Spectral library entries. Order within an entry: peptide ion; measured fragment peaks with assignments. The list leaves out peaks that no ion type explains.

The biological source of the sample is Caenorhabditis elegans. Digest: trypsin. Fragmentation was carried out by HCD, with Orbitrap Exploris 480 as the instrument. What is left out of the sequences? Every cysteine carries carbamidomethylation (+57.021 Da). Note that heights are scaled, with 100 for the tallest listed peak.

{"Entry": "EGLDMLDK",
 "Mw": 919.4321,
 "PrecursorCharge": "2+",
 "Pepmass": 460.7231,
 "MZ": [147.112,791.390,621.287,262.138,129.102,397.170,506.262,375.223,130.086,282.145,169.060,244.128],
 "intensity": [100,81,77,76,57,57,44,42,38,20,17,9],
 "annotation": ["y1","y7","y5","y2","y1-H2O","b4-H2O","y4","y3","y1-NH3","b3-H2O","b2-H2O","y2-H2O"]}
Conf.: 99%

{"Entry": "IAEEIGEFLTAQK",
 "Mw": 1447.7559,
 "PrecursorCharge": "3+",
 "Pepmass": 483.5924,
 "MZ": [120.080,447.255,560.338,443.211,707.406,258.141,346.204,330.126,185.127,157.132,187.071,201.085,275.171,147.112,259.091,129.101,173.091,314.168,130.086,257.162,300.152,215.137,415.216,742.370,893.474,613.312,241.080,280.671,145.097,197.127],
 "intensity": [100,54,34,22,21,17,17,16,15,15,14,12,12,10,9,9,8,8,7,7,6,6,5,5,5,4,4,4,4,4],
 "annotation": ["F immonium","y4","y5","b4","y6","y2-NH3","y3","internal-AEE","b2","a2","internal-GE","internal-AE","y2","y1","internal-EE","y1-H2O","internal-TA","b3","y1-NH3","y2-H2O","internal-EIG","internal-LT","a4","b7","y8","b6","internal-EE-H2O","y5++","internal-TA-CO","internal-LT-H2O"]}
Conf.: 99%

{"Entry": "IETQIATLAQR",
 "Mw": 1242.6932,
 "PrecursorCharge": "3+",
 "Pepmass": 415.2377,
 "MZ": [588.343,374.212,487.294,175.117,243.133,215.138,230.112,472.237,641.368,585.322,754.458,454.225,659.382,303.172,983.542],
 "intensity": [100,79,62,48,46,43,41,40,37,24,23,22,22,16,11],
 "annotation": ["y5","y3","y4","y1","b2","a2","internal-TQ","b4","y6-H2O","b5","y7-H2O","b4-H2O","y6","y2","y9-H2O"]}
Conf.: 99%

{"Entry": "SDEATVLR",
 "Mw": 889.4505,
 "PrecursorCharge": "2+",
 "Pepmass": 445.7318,
 "MZ": [175.118,559.353,688.396,488.316,203.065,175.070,288.202,158.092,387.271,332.109,670.386,803.416,271.177,314.097],
 "intensity": [100,70,67,63,59,46,25,24,21,14,13,10,7,6],
 "annotation": ["y1","y5","y6","y4","b2","a2","y2","y1-NH3","y3","b3","y6-H2O","y7","y2-NH3","b3-H2O"]}
Conf.: 99%